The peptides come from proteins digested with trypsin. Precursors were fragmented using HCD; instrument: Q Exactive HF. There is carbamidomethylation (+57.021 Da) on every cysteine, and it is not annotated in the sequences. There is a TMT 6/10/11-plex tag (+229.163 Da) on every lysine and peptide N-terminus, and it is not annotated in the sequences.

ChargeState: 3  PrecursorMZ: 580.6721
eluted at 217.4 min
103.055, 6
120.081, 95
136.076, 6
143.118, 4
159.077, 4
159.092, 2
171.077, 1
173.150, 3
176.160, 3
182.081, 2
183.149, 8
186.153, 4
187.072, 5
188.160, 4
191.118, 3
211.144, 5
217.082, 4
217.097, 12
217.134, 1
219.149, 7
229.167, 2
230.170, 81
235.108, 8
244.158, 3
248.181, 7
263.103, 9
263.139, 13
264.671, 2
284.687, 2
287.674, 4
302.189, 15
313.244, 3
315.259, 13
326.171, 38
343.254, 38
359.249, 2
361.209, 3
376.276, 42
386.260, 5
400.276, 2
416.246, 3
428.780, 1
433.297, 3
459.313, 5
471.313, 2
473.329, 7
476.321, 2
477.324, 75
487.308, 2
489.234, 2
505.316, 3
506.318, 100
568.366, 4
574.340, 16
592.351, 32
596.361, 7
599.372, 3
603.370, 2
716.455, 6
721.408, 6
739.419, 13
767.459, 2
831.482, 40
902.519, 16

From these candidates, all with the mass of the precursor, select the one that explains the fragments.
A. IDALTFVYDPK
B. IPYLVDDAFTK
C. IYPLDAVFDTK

Candidate C.

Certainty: confident
Assigned peaks: 376.28: y1, 477.32: y2, 592.35: y3, 739.42: y4, 343.25: b1, 506.32: b2, 603.37: b3, 716.46: b4, 831.48: b5, 902.52: b6, 359.25: y1-NH3, 459.31: y2-H2O, 574.34: y3-H2O, 287.67: y3-H2O²⁺, 721.41: y4-H2O, 361.21: y4-H2O²⁺, 315.26: a1, 159.08: int DA-CO, 183.15: int PL-CO, 187.07: int DA, 211.14: int PL, 217.08: int DT, 235.11: int FD-CO, 263.10: int FD, 326.17: int PLD, 489.23: int YPLD, 120.08: imm(F), 136.08: imm(Y), 230.17: cleaved tag